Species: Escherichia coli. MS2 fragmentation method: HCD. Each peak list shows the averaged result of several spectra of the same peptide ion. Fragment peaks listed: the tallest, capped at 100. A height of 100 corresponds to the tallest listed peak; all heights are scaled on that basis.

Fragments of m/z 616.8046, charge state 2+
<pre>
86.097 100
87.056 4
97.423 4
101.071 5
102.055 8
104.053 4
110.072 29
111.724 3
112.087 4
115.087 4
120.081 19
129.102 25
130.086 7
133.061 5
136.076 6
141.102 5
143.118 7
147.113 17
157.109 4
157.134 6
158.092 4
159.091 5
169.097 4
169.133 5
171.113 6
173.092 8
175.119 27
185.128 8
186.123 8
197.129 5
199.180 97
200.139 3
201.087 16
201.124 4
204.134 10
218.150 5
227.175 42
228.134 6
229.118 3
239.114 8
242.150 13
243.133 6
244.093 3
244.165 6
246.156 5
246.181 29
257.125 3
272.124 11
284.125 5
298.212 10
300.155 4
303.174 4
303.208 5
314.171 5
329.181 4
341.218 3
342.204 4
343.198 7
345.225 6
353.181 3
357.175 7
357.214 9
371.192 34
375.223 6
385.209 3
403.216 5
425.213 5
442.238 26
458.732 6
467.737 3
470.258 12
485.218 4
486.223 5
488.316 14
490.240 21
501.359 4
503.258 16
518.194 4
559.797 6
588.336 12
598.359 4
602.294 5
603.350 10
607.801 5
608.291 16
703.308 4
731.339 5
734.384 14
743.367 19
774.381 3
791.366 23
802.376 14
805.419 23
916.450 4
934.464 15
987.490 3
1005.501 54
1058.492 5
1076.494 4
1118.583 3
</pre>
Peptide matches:
  RLGN(+0.98)SVDWER | high, 90%
Modified residues: deamidation on N4; Molecular formula: C52H81N17O18; Bonds covered: 4 of 9; Protein: Valine--tRNA ligase (valS, P07118); Residues: 131-140; Residues whose order the peaks leave open: L2-N4, S5-D7, W8-E9
Ions assigned:
mz,ion
86.097,immonium L/I
102.055,immonium E
112.087,immonium R-NH3
157.109,y1-H2O
158.092,y1-NH3
159.091,immonium W
175.119,y1
425.213,b4-NH3
442.238,b4
490.240,y3
607.801,precursor-H2O++
608.291,precursor-NH3++
743.367,b7
791.366,y6
1058.492,b9
1076.494,y9